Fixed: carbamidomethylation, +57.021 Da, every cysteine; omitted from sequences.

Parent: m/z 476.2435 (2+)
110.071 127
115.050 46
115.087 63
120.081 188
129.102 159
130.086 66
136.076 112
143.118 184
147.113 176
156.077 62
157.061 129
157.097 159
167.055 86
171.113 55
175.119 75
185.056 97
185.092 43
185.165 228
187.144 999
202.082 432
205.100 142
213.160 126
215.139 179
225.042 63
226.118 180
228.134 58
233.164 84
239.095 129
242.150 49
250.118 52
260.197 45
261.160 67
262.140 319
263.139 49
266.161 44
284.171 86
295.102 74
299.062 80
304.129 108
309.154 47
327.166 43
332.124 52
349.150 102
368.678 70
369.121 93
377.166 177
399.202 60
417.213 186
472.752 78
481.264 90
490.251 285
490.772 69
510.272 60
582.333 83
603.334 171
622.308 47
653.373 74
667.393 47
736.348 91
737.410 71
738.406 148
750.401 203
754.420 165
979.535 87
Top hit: SNFIIDDK (confidence 0.99)
PTMs: none; Formula: C42H66N10O15; Precursor error: +1.6 ppm; Backbone bonds with an ion: 6 of 7; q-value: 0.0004; Protein: Uncharacterized protein (A0A0F7SE61); Protein's organism: Phaffia rhodozyma; Neutral mass: 950.472 Da
Fragment assignments:
| m/z | ion |
|---|---|
| 147.113 | y1 |
| 262.140 | y2 |
| 377.166 | y3 |
| 490.251 | y4 |
| 603.334 | y5 |
| 750.401 | y6 |
| 202.082 | b2 |
| 349.150 | b3 |
| 129.102 | y1-H2O |
| 130.086 | y1-NH3 |
| 185.056 | b2-NH3 |
| 332.124 | b3-NH3 |
| 120.081 | F immonium |

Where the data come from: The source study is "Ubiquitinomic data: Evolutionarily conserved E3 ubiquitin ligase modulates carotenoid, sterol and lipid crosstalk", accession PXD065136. The sample was taken from Phaffia rhodozyma. Recorded for this sample: strain: CBS 6938; material: cells; time: 12 h culture; extract: K-ε-GG ubiquitin remnant peptide enrichment. The protein sample was treated with trypsin for digestion. The peptide ions were fragmented by HCD; the mass spectrometer was Q Exactive HF-X.